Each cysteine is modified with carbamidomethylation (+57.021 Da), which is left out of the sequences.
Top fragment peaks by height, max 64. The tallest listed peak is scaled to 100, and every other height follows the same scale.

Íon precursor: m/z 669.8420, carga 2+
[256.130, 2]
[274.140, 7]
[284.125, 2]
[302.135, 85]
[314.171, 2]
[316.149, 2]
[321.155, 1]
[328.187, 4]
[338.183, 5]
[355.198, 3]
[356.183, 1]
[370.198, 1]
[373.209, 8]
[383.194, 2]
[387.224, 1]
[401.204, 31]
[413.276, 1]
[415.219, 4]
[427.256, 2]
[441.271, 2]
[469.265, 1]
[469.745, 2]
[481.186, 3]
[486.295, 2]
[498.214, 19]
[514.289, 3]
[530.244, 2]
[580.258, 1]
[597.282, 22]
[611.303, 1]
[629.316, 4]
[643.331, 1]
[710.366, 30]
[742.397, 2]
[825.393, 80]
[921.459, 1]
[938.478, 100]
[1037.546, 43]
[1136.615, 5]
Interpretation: SDVVIDLVCYR
P(correct): 99%
Mods: only the fixed ones
Molecular formula: C58H95N15O19S
Matched intensity: 96%
Cleavages seen: 8 of 10
Source protein: oxoglutarate dehydrogenase (succinyl-transferring) (sucA, Q1CZK3)
Precursor neutral mass: 1337.669 Da
Order not fixed by the main ion series: S1-D2, Y10-R11
Peaks accounted for: y7 938.478; b3 302.135; y6 825.393; y8 1037.546; b4 401.204; y5 710.366; y4 597.282; y3 498.214; a4 373.209; a3 274.140; y2 338.183; y9 1136.615; int. VID 328.187; b6 629.316; b5 514.289; y3-NH3 481.186; b4-H2O 383.194; b7 742.397; int. DVVI 427.256; a5 486.295; int. VIDL 441.271; b3-H2O 284.125; y7++ 469.745; int. DVV 314.171; b6-H2O 611.303; y2-NH3 321.155; y4-NH3 580.258; y7-NH3 921.459

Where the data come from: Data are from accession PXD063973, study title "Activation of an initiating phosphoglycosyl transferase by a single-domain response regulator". Taxonomy: Myxococcus xanthus DK 1622. Recorded for this sample: strain: DK1622 background; material: cells. Digestion protease: trypsin. For these measurements the instrument was Orbitrap Exploris 480 and fragmentation was done by HCD.